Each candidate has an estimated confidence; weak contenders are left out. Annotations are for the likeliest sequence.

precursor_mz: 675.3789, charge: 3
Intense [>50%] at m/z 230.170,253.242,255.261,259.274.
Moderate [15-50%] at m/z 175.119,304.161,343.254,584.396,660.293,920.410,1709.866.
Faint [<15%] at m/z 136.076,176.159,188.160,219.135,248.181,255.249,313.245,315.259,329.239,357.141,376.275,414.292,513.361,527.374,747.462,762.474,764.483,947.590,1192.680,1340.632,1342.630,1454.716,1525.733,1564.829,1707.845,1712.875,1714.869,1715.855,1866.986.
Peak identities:
  175.119 y1 +R
  304.161 y2 +E
  660.293 y6
  920.410 y8 +PY
  343.254 b1 +[TMT6plex]-I
  414.292 b2 +A
  527.374 b3 +L
  584.396 b4 +G
  747.462 b5 +Y
  315.259 a1
  357.141 internal PSGD
  136.076 immonium Y
  230.170 tag ion
Suggested sequence: [TMT6plex]-IALGYK[TMT6plex]PYPSGDER - 0.99
PTMs: a TMT 6/10/11-plex tag on the N-terminus and a TMT 6/10/11-plex tag on K6
Formula: C87[13C]8H148N20[15N]2O26
Precursor mass error: +0.2 ppm
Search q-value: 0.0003
Source protein: EF-hand domain-containing protein (MGAL_10B079680, A0A8B6CJY1)
Protein positions: 493-506
Species: Mytilus galloprovincialis

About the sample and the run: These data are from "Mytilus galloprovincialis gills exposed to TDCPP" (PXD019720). Derived from Mytilus galloprovincialis. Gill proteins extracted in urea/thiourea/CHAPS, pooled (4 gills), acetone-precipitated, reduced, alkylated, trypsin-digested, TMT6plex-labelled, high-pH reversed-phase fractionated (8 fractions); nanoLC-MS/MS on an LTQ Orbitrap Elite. Experimental condition: run type: fraction series; material: gills; mixed conditions: control, solvent control (acetone) and TDCPP 10 µg/L at 7 and 28 days; extract: high pH reversed-phase peptide fraction; fraction: fraction 6. Protease used: trypsin. MS instrument: LTQ Orbitrap Elite.